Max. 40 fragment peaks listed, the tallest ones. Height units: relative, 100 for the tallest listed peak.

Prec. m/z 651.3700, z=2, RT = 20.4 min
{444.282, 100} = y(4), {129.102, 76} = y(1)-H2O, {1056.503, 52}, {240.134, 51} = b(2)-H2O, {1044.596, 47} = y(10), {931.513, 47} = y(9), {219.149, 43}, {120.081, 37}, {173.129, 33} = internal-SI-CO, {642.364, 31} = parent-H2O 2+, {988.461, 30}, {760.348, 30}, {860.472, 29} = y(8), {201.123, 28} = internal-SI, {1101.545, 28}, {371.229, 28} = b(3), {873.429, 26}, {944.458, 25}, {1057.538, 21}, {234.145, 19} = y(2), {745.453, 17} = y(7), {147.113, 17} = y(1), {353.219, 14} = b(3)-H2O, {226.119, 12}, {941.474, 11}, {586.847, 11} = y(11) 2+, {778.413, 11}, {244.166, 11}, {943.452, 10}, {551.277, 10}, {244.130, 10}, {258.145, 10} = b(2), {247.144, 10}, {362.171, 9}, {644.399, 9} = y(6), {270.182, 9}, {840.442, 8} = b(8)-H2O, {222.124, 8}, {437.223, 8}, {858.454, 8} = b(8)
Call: EKLADTSIPLSK
ID confidence: near certain, 99%
Formula: C57H100N14O20; Theoretical neutral mass: 1300.7238 Da; Explained intensity: 59%; Bonds covered: 9 of 11; Protein: Ferredoxin--NAD(+) reductase (Celly_2487, F0RI23); Protein positions: 401-412
Looks chimeric with: FVDYENYKPK, 2+, precursor 651.82. Ions: y(2) = 244.17, b(2) = 247.14, b(3) = 362.17, y(6) = 778.41, y(7) = 941.47, y(8) = 1056.50

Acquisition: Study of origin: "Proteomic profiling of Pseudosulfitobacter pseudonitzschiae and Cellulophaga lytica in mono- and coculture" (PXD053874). The study's record names Cellulophaga lytica and Pseudosulfitobacter pseudonitzschiae. Sample details: material: cells from agar colonies; medium: RMAR agar (1.2% agar). The proteins had been digested by trypsin. Fragmentation was carried out by HCD, with Orbitrap Exploris 480 as the instrument.